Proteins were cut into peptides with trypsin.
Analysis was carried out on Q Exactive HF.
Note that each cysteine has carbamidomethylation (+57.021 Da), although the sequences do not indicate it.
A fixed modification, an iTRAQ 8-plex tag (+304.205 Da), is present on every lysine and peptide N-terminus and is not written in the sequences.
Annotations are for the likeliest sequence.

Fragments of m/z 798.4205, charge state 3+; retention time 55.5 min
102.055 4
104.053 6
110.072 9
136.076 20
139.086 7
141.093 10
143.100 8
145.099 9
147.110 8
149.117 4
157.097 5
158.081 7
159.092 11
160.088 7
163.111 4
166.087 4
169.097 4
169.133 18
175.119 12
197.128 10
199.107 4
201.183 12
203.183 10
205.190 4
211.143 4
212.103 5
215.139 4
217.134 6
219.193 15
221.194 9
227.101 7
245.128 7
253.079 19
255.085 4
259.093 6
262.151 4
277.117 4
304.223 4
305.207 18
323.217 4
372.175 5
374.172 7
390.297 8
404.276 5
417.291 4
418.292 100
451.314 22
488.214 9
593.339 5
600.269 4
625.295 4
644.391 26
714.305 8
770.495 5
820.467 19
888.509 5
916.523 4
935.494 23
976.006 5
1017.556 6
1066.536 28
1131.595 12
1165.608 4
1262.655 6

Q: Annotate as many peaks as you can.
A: 102.055 imm E | 104.053 imm M | 169.133 internal PV-CO | 175.119 y1 | 197.128 internal PV | 199.107 internal PE-CO | 212.103 internal NP | 217.134 internal PF-CO | 227.101 internal PE | 245.128 internal PF | 262.151 y2 | 277.117 internal FE | 374.172 internal EPF | 418.292 b1 | 488.214 internal PFEN | 593.339 y5 | 600.269 internal PEPFE | 644.391 b3 | 714.305 internal PEPFEN | 820.467 y8 | 888.509 b5 | 935.494 y9 | 1017.556 b6 | 1066.536 y10 | 1131.595 b7 | 1165.608 y11 | 1262.655 y12

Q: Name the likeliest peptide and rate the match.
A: LPEPFENPVMN[+0.9840]GGLFAISR - confident, 99%

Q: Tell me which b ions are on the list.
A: b1, b3, b5, b6 and b7.

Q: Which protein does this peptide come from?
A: N-acetyl galactosaminyl transferase 6 (C7M84_024589, A0A423U0K7), residues 254 to 272.

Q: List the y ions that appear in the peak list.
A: y1, y2, y5, y8, y9, y10, y11 and y12.